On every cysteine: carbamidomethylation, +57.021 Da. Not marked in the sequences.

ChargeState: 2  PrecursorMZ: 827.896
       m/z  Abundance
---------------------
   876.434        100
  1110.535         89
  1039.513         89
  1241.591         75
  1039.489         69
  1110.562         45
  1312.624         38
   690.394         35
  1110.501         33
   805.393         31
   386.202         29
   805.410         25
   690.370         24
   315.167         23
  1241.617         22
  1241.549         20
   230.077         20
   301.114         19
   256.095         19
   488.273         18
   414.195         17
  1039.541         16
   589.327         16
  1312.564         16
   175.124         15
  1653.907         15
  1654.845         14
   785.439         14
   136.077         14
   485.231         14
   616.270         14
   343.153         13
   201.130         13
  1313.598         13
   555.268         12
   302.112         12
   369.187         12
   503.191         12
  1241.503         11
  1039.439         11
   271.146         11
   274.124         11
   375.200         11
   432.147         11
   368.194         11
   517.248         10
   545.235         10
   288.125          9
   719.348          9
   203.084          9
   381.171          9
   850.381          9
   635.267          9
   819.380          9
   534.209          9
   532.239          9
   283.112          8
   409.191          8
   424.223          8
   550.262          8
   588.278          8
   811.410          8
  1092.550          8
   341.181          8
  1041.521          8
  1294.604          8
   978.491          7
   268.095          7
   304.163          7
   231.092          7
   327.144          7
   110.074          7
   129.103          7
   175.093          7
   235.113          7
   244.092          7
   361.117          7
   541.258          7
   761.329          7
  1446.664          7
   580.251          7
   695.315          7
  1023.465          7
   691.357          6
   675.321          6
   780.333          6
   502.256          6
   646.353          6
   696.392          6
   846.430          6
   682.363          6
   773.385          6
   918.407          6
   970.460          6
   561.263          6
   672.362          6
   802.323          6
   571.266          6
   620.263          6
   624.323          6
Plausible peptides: {"GGDIAMAYADTTLAER": "90%"}
Theoretical neutral mass: 1653.7668 Da | Intensity explained: 42% | Measured neutral mass: 1653.777 Da | Stretches of unproven order: G1-D3, E15-R16
Ions assigned: y2 (304.163) | y3 (375.200) | y4 (488.273) | y5 (589.327) | y6 (690.370) | y7 (805.410) | y8 (876.434) | y9 (1039.513) | y10 (1110.535) | y11 (1241.591) | y12 (1312.624) | b3 (230.077) | b5 (414.195) | b6 (545.235) | b7 (616.270) | b9 (850.381) | y6-H2O (672.362) | y10-H2O (1092.550) | y12-H2O (1294.604) | b8-H2O (761.329) | a5 (386.202) | a7 (588.278) | precursor-NH3^2+ (819.380) | internal AMA (274.124) | Imm-Y (136.077)

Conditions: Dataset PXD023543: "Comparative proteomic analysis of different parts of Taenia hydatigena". The origin of the sample is Taenia hydatigena. Protease used: trypsin. Which instrument? TripleTOF 5600.